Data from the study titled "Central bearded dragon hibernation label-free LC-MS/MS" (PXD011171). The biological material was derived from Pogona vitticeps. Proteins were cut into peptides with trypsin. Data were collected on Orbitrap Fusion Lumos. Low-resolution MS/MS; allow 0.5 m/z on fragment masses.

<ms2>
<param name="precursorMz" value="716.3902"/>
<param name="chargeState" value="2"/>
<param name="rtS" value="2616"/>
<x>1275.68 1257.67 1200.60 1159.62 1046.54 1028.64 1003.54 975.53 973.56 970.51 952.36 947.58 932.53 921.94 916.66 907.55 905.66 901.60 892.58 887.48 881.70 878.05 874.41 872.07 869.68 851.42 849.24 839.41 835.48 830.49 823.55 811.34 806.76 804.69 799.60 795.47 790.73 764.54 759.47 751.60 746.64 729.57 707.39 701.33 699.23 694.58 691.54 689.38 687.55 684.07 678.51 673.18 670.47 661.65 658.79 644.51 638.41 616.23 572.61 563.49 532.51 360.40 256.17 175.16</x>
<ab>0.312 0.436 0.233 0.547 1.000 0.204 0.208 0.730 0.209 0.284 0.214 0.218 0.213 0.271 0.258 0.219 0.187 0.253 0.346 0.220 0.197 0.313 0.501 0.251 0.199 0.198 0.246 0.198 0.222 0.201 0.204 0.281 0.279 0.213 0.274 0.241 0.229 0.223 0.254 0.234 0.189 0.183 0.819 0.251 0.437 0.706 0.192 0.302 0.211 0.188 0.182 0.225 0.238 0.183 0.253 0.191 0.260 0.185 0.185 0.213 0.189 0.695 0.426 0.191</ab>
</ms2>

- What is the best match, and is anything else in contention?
  #1 GVVIATGDRTVMGR: 99%

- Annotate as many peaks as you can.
  175.16 = y1, 563.49 = y5, 532.51 = y10²⁺, 1275.68 = y12, 638.41 = y12²⁺, 256.17 = b3, 869.68 = b9, 970.51 = b10, 1200.60 = b12, 1257.67 = b13, 701.33 = y6-H2O, 851.42 = b9-H2O, 707.39 = parent-H2O²⁺

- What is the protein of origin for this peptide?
  Sodium/potassium-transporting ATPase subunit alpha (ATP1A3, A0ABM5ETC5), residues 260 to 273.

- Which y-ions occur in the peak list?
  y1, y5, y10 and y12.